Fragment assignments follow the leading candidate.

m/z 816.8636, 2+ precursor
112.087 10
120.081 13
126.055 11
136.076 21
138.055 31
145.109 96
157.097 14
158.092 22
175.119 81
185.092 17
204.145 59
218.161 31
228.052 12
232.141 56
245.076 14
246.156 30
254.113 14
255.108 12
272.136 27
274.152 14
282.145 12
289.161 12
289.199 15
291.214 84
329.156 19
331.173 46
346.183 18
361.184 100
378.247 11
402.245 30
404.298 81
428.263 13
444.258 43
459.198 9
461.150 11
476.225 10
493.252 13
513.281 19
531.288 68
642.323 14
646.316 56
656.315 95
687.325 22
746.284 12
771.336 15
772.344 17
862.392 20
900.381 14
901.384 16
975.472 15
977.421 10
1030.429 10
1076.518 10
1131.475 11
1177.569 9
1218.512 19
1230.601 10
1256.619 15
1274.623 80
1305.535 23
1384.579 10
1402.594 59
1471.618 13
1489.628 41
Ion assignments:
- 112.087: imm. R-NH3
- 120.081: imm. F
- 136.076: imm. Y
- 145.109: cleaved tag
- 158.092: y1-NH3
- 175.119: y1
- 204.145: a1
- 232.141: b1
- 272.136: y2-NH3
- 289.161: y2
- 329.156: y3-NH3
- 346.183: y3
- 476.225: y4-NH3
- 493.252: y4
- 656.315: y5
- 771.336: y6
- 862.392: b7
- 900.381: y7
- 977.421: b8
Assignment: (+144.10)-SPSSTEEDYFGNR
Reliability: 99%
Other candidates: none found
Mods: an iTRAQ 4-plex tag on the N-terminus; Elemental formula: C66[13C]3H101N18[15N]O27; Calculated monoisotopic mass: 1631.7185 Da; Intensity explained: 34%; Backbone bonds with an ion: 8 of 12; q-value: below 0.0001; From protein: 4930432K09Rik protein (Prr27, Q3SYJ2); Position in protein: 27-39; Observed mass: 1631.713 Da; Residues whose order the peaks leave open: P2-E6

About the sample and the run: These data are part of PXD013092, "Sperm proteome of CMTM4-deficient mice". Species: Mus musculus. Conditions of this sample: material: sperm; itraq mix: Cmtm4 knockout and wild type. Proteolytic enzyme: trypsin. Recorded on Q Exactive.